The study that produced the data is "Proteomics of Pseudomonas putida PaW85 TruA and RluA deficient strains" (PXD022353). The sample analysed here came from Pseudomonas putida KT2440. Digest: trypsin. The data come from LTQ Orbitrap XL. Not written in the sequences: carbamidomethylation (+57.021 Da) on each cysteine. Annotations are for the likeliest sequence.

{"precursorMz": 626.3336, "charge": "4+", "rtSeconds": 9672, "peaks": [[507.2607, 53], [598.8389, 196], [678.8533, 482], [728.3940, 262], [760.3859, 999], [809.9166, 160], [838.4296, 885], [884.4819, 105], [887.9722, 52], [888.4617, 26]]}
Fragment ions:
| m/z | ion |
|---|---|
| 507.2607 | y12^3+ |
| 598.8389 | y10^2+ |
| 678.8533 | y11^2+ |
| 728.3940 | b7 |
| 760.3859 | y12^2+ |
| 809.9166 | y13^2+ |
| 838.4296 | y14^2+ |
| 884.4819 | b9 |
| 887.9722 | y15^2+ |
Candidate peptides:
1. TDKVNLGVGVYCNEEGRIPLLR (prob. 90%)
Chemical formula: C108H180N32O34S | Matched intensity: 99% | From protein: Aminotransferase (tyrB, Q88LG1) | Stretches of unproven order: T1-G7, N13-R22